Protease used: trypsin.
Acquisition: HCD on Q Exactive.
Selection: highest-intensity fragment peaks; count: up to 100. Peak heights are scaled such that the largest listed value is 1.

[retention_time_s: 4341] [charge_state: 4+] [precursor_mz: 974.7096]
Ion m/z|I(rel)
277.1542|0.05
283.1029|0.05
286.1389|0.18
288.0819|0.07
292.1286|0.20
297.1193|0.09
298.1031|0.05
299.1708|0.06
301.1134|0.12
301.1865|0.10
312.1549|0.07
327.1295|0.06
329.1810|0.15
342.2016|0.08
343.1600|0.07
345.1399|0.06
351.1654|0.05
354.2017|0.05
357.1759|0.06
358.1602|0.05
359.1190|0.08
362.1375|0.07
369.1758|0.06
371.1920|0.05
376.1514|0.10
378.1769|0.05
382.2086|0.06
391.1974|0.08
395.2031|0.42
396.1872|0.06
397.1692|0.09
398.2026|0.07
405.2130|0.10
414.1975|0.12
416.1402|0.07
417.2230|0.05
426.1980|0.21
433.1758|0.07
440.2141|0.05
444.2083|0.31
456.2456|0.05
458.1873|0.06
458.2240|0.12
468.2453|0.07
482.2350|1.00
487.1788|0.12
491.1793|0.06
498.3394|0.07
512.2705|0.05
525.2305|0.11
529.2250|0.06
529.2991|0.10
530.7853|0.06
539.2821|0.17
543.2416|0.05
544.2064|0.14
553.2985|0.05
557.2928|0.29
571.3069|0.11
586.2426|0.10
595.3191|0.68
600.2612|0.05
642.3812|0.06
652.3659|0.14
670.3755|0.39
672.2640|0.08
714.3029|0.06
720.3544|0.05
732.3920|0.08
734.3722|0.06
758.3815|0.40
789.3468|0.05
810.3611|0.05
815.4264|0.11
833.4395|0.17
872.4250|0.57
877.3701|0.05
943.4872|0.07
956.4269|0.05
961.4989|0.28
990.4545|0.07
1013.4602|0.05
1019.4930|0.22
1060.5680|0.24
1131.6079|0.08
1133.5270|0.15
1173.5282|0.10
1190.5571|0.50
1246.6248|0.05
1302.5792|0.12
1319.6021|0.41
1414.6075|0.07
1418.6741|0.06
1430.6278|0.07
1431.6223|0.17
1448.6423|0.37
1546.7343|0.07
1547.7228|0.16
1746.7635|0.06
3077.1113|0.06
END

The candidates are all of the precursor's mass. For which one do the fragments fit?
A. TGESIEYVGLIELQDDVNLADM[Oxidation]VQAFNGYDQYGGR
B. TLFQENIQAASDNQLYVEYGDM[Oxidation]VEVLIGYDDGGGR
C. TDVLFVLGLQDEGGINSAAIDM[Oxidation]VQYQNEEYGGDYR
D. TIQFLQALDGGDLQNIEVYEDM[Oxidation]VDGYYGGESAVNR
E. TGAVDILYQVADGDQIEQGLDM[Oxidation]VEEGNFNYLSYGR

E, i.e. TGAVDILYQVADGDQIEQGLDM[Oxidation]VEEGNFNYLSYGR. For the b and y ions, the match counts are 0 for A, 0 for B, 0 for C, 1 for D and 22 for E.

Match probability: 0.99
Fragment annotation:
277.15: internal LY
286.14: internal AVD
288.08: internal DGD
292.13: internal YQ
299.17: internal QVA
301.11: internal GDQ
301.19: a(4)
329.18: b(4)
342.20: internal DIL
343.16: internal GAVD
357.18: internal DQI
358.16: internal VEE
359.12: internal ADGD
362.14: internal DM[Oxidation]V
371.19: internal QIE
376.15: internal LDM[Oxidation]
378.18: y(3)-NH3
391.20: internal YQV
395.20: y(3)
405.21: internal LYQ
414.20: internal QVAD
416.14: internal DGDQ
426.20: b(5)-H2O
433.18: internal GLDM[Oxidation]
444.21: b(5)
482.24: y(4)
491.18: internal DM[Oxidation]VE
529.30: a(6)
539.28: b(6)-H2O
557.29: b(6)
595.32: y(5)
642.38: a(7)
652.37: b(7)-H2O
670.38: b(7)
758.38: y(6)
815.43: b(8)-H2O
833.44: b(8)
872.43: y(7)
943.49: b(9)-H2O
961.50: b(9)
1019.49: y(8)
1060.57: b(10)
1131.61: b(11)
1133.53: y(9)
1173.53: y(10)-NH3
1190.56: y(10)
1246.62: b(12)
1302.58: y(11)-NH3
1319.60: y(11)
1418.67: b(14)
1430.63: y(12)-H2O
1431.62: y(12)-NH3
1448.64: y(12)
1546.73: b(15)
1547.72: y(13)